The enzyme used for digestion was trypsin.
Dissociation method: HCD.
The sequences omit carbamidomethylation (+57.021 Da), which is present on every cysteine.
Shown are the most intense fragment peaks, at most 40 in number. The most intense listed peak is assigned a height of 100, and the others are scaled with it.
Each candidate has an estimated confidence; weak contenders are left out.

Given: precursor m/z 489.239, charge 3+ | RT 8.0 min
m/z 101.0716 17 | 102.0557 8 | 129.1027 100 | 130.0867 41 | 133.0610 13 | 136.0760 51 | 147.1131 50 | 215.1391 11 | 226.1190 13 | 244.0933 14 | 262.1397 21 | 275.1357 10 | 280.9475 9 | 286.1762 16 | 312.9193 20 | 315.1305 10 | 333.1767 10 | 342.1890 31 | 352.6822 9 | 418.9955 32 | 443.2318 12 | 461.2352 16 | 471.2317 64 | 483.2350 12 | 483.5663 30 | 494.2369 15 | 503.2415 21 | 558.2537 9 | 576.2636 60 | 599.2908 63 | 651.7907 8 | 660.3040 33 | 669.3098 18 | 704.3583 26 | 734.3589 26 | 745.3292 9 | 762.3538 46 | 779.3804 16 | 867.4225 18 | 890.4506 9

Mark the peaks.
147.1131	y1 +K
262.1397	y2 +D
333.1767	y3 +A
461.2352	y4 +Q
576.2636	y5 +D
704.3583	y6 +K
352.6822	y6++
867.4225	y7 +Y
342.1890	b3 +RNA
471.2317	b4 +E
599.2908	b5 +Q
762.3538	b6 +Y
890.4506	b7 +K
503.2415	b8++ +D
660.3040	b11++ +QAD
129.1027	y1-H2O
130.0867	y1-NH3
558.2537	y5-H2O
745.3292	b6-NH3
494.2369	b8-H2O++
651.7907	b11-NH3++
734.3589	a6
483.2350	precursor-H2O+++
483.5663	precursor-NH3+++
244.0933	internal DQ
315.1305	internal NAE
101.0716	Q immonium
102.0557	E immonium
136.0760	Y immonium

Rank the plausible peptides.
1. RNAEQYKDQADK 99%